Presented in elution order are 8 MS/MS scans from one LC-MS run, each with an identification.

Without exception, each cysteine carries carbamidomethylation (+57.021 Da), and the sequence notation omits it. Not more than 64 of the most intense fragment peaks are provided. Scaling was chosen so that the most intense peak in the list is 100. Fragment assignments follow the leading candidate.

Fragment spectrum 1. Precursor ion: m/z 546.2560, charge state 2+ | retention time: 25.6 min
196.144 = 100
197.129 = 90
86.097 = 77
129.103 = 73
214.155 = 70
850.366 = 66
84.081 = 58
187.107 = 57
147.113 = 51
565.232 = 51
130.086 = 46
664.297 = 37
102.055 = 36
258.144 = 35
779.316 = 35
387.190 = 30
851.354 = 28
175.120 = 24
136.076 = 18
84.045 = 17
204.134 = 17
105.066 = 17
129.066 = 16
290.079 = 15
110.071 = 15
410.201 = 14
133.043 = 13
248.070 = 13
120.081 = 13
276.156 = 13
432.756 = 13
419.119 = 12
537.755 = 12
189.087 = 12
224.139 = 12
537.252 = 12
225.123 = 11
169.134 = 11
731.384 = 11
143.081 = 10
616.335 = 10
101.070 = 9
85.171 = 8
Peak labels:
* 147.11 = y1
* 276.16 = y2
* 565.23 = y4
* 664.30 = y5
* 779.32 = y6
* 850.37 = y7
* 129.10 = y1-H2O
* 130.09 = y1-NH3
* 258.14 = y2-H2O
* 387.19 = y3-H2O
* 224.14 = b2-H2O
* 225.12 = b2-NH3
* 410.20 = b4-H2O
* 101.07 = a1
* 214.16 = a2
* 537.25 = parent-H2O++
* 290.08 = internal-CE
* 84.05 = immonium E-H2O
* 84.08 = immonium K-NH3
* 86.10 = immonium L/I
* 102.06 = immonium E
* 133.04 = immonium C(cam)
* 537.76 = parent-H2O++ isotope
Peptide: QIADVCEEK [firm]
Bonds covered: 6 of 8; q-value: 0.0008

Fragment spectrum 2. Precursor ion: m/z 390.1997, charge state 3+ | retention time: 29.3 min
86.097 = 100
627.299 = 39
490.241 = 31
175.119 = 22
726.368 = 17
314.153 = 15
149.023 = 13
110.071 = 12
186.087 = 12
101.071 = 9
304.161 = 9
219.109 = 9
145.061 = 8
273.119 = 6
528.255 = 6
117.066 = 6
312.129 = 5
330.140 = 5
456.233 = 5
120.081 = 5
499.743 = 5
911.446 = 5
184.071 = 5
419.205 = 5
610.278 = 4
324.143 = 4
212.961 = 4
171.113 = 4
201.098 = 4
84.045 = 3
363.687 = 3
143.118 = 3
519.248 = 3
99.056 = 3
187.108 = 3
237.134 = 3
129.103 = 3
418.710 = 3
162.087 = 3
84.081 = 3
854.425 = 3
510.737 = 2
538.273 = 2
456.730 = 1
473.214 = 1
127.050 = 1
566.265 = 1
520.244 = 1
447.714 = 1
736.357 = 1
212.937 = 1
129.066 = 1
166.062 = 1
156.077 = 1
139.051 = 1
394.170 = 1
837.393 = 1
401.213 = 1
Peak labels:
* 175.12 = y1
* 304.16 = y2
* 490.24 = y3
* 627.30 = y4
* 314.15 = y4++
* 726.37 = y5
* 363.69 = y5++
* 854.43 = y6
* 911.45 = y7
* 499.74 = y8++
* 528.26 = y9++
* 171.11 = b2
* 473.21 = y3-NH3
* 610.28 = y4-NH3
* 837.39 = y6-NH3
* 418.71 = y6-H2O++
* 419.21 = y6-NH3++
* 447.71 = y7-NH3++
* 519.25 = y9-H2O++
* 143.12 = a2
* 117.07 = internal-GS-CO
* 127.05 = internal-GS-H2O
* 145.06 = internal-GS
* 186.09 = internal-GQ
* 237.13 = internal-VH
* 273.12 = internal-SGQ
* 324.14 = internal-HW
* 330.14 = internal-GSGQ
* 84.05 = immonium E-H2O
* 86.10 = immonium L/I
* 101.07 = immonium Q
* 110.07 = immonium H
Peptide: IGSGQVHWER [firm]
Bonds covered: 9 of 9; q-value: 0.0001

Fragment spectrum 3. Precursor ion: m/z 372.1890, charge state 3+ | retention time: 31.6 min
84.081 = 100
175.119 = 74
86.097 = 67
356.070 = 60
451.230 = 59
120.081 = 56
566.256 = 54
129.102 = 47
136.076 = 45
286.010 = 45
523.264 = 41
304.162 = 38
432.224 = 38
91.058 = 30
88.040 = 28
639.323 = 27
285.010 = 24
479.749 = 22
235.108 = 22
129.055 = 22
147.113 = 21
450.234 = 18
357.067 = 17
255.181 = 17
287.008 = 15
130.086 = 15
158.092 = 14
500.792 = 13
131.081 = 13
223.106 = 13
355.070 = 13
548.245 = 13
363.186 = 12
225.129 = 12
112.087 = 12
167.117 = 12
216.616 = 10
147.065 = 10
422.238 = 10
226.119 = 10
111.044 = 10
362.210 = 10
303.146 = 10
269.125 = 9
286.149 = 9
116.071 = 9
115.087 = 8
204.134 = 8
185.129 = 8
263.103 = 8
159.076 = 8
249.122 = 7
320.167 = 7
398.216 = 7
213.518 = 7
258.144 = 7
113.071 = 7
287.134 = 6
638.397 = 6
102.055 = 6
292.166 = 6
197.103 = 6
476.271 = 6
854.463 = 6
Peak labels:
* 175.12 = y1
* 304.16 = y2
* 451.23 = y3
* 226.12 = y3++
* 566.26 = y4
* 292.17 = b2
* 450.23 = b4
* 158.09 = y1-NH3
* 286.15 = y2-H2O
* 287.13 = y2-NH3
* 548.25 = y4-H2O
* 432.22 = b4-H2O
* 216.62 = b4-H2O++
* 422.24 = a4
* 258.14 = internal-GTV
* 84.08 = immonium K-NH3
* 88.04 = immonium D
* 102.06 = immonium E
* 112.09 = immonium R-NH3
* 120.08 = immonium F
* 136.08 = immonium Y
Peptide: KYGTVDFER [firm]
Bonds covered: 6 of 8; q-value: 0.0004

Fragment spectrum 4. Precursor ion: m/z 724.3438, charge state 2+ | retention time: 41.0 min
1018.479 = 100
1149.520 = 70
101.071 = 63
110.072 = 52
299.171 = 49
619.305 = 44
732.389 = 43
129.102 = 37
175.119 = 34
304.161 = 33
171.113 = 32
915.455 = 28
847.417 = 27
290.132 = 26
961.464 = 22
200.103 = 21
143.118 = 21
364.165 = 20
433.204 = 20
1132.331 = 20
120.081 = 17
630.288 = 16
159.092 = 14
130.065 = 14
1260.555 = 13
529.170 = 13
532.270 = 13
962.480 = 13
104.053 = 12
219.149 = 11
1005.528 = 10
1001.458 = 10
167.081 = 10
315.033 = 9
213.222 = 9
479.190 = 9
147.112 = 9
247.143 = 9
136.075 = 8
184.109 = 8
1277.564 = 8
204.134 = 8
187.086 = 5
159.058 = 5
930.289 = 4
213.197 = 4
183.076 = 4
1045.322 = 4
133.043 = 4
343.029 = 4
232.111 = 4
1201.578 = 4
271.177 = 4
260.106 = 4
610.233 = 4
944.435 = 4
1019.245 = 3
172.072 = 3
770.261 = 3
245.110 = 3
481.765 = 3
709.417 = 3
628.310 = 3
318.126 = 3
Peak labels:
* 175.12 = y1
* 304.16 = y2
* 433.20 = y3
* 532.27 = y4
* 619.31 = y5
* 732.39 = y6
* 847.42 = y7
* 961.46 = y8
* 1018.48 = y9
* 1149.52 = y10
* 171.11 = b2
* 299.17 = b3
* 944.44 = y8-NH3
* 1001.46 = y9-NH3
* 1260.56 = y11-NH3
* 630.29 = y11-H2O++
* 143.12 = a2
* 271.18 = a3
* 172.07 = internal-GN
* 200.10 = internal-AQ
* 232.11 = internal-QM-CO
* 260.11 = internal-QM
* 101.07 = immonium Q
* 104.05 = immonium M
Peptide: VAQMGNDLSVEER [firm]
Bonds covered: 11 of 12; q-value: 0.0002; Protein match: 14-3-3 protein epsilon (DPMN_015443, A0A9D4S663)
Another precursor seems to contribute: MWSDCCMDCGK, charge 2, m/z 725.24; its peaks: y1 147.11, y2 204.13, b2 318.13, y3 364.17, y4 479.19, y5 610.23, y6 770.26, y7 930.29, y8 1045.32

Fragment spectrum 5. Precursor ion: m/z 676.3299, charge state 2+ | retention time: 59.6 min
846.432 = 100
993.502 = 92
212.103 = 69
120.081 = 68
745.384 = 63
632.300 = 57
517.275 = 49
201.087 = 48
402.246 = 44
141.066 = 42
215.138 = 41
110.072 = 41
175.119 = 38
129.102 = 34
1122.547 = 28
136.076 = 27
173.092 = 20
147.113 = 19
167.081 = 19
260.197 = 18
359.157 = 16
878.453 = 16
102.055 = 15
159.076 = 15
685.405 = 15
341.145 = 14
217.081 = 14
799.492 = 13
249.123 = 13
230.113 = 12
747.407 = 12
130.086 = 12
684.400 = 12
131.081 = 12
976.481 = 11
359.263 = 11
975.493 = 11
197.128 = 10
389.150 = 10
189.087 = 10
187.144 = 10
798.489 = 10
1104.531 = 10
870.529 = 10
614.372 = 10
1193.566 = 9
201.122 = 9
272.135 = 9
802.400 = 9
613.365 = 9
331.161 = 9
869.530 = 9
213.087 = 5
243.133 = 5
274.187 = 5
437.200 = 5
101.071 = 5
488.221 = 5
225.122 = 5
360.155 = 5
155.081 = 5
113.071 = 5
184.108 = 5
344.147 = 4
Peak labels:
* 175.12 = y1
* 402.25 = y3
* 517.28 = y4
* 632.30 = y5
* 745.38 = y6
* 846.43 = y7
* 993.50 = y8
* 1122.55 = y9
* 159.08 = b2
* 230.11 = b3
* 359.16 = b4
* 272.14 = y2-NH3
* 975.49 = y8-H2O
* 976.48 = y8-NH3
* 1104.53 = y9-H2O
* 141.07 = b2-H2O
* 212.10 = b3-H2O
* 341.15 = b4-H2O
* 131.08 = a2
* 331.16 = a4
* 155.08 = internal-TA-H2O
* 173.09 = internal-TA
* 187.14 = internal-TI-CO
* 197.13 = internal-TI-H2O
* 201.09 = internal-AE
* 215.14 = internal-TI
* 249.12 = internal-FT
* 344.15 = internal-IDD
* 102.06 = immonium E
* 120.08 = immonium F
Peptide: GTAEFTIDDLNR [firm]
Bonds covered: 9 of 11; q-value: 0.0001; Protein match: Uncharacterized protein (DPMN_064730, A0A9D4CCR3)

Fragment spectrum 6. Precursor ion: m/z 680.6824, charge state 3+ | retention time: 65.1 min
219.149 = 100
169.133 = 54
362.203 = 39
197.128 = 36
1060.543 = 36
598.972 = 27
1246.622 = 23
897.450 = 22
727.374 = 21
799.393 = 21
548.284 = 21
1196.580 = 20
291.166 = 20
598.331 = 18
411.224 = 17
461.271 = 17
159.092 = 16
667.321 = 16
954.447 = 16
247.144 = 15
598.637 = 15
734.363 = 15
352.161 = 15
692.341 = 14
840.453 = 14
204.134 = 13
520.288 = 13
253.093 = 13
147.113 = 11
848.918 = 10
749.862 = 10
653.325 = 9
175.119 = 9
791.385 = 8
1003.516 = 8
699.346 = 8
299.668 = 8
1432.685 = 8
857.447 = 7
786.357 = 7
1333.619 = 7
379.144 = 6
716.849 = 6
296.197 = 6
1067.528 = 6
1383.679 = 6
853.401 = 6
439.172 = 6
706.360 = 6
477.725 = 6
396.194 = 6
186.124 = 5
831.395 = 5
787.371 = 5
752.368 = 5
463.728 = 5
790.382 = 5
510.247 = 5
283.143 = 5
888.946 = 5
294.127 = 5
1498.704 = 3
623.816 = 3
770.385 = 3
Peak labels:
* 147.11 = y1
* 204.13 = y2
* 291.17 = y3
* 362.20 = y4
* 461.27 = y5
* 598.33 = y6
* 299.67 = y6++
* 727.37 = y7
* 840.45 = y8
* 1003.52 = y9
* 1060.54 = y10
* 1246.62 = y11
* 623.82 = y11++
* 1383.68 = y12
* 692.34 = y12++
* 1498.70 = y13
* 749.86 = y13++
* 799.39 = y14++
* 848.92 = y15++
* 897.45 = y16++
* 598.64 = y16+++
* 247.14 = b2
* 790.38 = b13++
* 186.12 = y2-H2O
* 888.95 = y16-NH3++
* 219.15 = a2
* 169.13 = internal-VP-CO
* 197.13 = internal-VP
* 253.09 = internal-DH
* 296.20 = internal-VPV
* 352.16 = internal-VDH
* 411.22 = internal-PVVD
* 439.17 = internal-DHW
* 548.28 = internal-PVVDH
* 734.36 = internal-PVVDHW
* 159.09 = immonium W
* 598.97 = y16+++ isotope
Peptide: FVPVVDHWGYIEHVASGK [firm]
Bonds covered: 16 of 17; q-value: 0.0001

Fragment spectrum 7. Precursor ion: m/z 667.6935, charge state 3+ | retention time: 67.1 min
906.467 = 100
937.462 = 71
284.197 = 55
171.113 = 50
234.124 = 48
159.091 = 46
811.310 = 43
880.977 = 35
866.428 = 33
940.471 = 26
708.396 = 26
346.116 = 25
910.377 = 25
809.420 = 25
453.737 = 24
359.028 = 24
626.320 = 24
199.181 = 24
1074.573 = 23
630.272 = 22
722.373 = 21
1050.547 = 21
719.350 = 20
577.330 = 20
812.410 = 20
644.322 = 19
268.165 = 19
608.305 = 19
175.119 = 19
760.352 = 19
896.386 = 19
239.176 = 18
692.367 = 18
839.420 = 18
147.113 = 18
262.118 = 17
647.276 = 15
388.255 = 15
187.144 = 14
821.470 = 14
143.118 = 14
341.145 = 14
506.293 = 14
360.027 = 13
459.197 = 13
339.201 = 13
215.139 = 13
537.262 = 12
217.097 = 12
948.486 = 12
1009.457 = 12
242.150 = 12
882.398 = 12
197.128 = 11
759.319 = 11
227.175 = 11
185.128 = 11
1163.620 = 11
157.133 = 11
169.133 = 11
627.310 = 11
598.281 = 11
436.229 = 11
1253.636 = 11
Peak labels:
* 147.11 = y1
* 388.26 = y3
* 722.37 = y6
* 809.42 = y7
* 906.47 = y8
* 453.74 = y8++
* 644.32 = b6
* 812.41 = b8
* 341.15 = b3-H2O
* 626.32 = b6-H2O
* 242.15 = internal-AVA
* 268.17 = internal-PAV
* 339.20 = internal-APAV
* 647.28 = internal-PSGNYQ
Peptide: ETQLTAPAVAIPSGNYQIK [good]
Bonds covered: 7 of 18; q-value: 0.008; Protein match: MD-2-related lipid-recognition domain-containing protein (DPMN_188865, A0A9D4DSZ5)
Another precursor seems to contribute: VALIAFSDEAAVK, charge 2, m/z 667.37; its peaks: b2 171.11, b3 284.20, y8 866.43, y9 937.46, y10 1050.55

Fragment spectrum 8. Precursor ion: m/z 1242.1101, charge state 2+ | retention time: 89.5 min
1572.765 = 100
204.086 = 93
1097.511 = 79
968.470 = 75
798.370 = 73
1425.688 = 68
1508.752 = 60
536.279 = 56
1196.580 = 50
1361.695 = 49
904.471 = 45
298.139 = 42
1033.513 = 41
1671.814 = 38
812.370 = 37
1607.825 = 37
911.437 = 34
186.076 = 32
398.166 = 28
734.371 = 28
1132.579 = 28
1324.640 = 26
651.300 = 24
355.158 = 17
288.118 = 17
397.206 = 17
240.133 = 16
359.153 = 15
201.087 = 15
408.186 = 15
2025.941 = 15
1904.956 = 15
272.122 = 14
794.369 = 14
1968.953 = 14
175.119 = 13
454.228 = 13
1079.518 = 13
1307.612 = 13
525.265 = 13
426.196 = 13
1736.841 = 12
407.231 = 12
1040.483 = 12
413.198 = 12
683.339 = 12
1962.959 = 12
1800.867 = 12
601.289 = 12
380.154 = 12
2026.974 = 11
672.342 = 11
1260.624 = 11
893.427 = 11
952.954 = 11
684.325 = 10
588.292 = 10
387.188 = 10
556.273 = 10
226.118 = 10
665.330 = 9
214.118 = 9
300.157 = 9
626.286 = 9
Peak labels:
* 407.23 = y3
* 536.28 = y4
* 651.30 = y5
* 798.37 = y6
* 968.47 = y8
* 1097.51 = y9
* 1196.58 = y10
* 1324.64 = y11
* 1425.69 = y12
* 1671.81 = y14
* 1800.87 = y15
* 1968.95 = y17
* 387.19 = b4
* 683.34 = b8
* 812.37 = b9
* 911.44 = b10
* 1572.77 = b16
* 734.37 = y6-CH4SO
* 904.47 = y8-CH4SO
* 1033.51 = y9-CH4SO
* 1079.52 = y9-H2O
* 1132.58 = y10-CH4SO
* 1307.61 = y11-NH3
* 1361.70 = y12-CH4SO
* 1508.75 = y13-CH4SO
* 1607.83 = y14-CH4SO
* 1904.96 = y17-CH4SO
* 1040.48 = y19-NH3++
* 240.13 = b3-H2O
* 665.33 = b8-H2O
* 794.37 = b9-H2O
* 893.43 = b10-H2O
* 201.09 = internal-AE
* 226.12 = internal-AGP
* 272.12 = internal-AEA
* 288.12 = internal-SAE
* 298.14 = internal-PAE
* 300.16 = internal-AEV
* 355.16 = internal-EAGP
* 359.15 = internal-SAEA
* 397.21 = internal-PAEV
Peptide: VSAEAGPAEVFTQVEGIFDEM(+15.99)LK [firm]
Bonds covered: 15 of 22; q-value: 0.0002; Protein match: adenylate kinase (DPMN_152544, A0A9D4FHM8)

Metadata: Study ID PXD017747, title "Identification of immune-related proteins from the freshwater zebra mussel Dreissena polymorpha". The sample originates from Dreissena polymorpha. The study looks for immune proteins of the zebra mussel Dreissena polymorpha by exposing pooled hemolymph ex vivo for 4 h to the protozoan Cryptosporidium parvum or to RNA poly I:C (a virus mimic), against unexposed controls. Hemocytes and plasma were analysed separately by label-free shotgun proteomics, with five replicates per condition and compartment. Proteolysis was carried out with trypsin. Mass spectrometer: Q Exactive HF.